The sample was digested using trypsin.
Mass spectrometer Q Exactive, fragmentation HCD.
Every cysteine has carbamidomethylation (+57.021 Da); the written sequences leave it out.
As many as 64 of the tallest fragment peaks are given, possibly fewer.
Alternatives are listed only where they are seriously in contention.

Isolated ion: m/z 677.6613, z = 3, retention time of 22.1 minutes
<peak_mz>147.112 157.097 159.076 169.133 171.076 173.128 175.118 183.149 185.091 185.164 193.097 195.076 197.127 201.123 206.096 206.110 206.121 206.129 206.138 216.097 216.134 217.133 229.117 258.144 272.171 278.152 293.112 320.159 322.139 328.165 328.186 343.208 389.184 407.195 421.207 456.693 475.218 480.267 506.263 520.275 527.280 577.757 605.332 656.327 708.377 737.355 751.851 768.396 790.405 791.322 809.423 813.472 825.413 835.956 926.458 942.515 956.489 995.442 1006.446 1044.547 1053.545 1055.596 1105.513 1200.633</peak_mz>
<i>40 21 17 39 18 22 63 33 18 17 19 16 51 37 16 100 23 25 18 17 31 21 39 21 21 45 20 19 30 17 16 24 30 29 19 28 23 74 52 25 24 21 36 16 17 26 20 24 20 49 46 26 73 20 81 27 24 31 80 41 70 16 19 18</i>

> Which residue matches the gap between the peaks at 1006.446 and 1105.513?
With a residue mass of 99.068, valine (V) matches the gap of 99.067.

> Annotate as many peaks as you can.
147.112  y1
278.152  y2
407.195  y3
506.263  y4
605.332  y5
768.396  y6
825.413  y7
926.458  y8
216.134  b2
157.097  b3++
1006.446  b10
1105.513  b11
389.184  y3-H2O
258.144  int VTG
320.159  int GYV
322.139  int TGY
328.186  int VVE
421.207  int VTGY
475.218  int PVYD

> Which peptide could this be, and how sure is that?
1. SKPVYDGGSDVTGYVVEMK [0.99]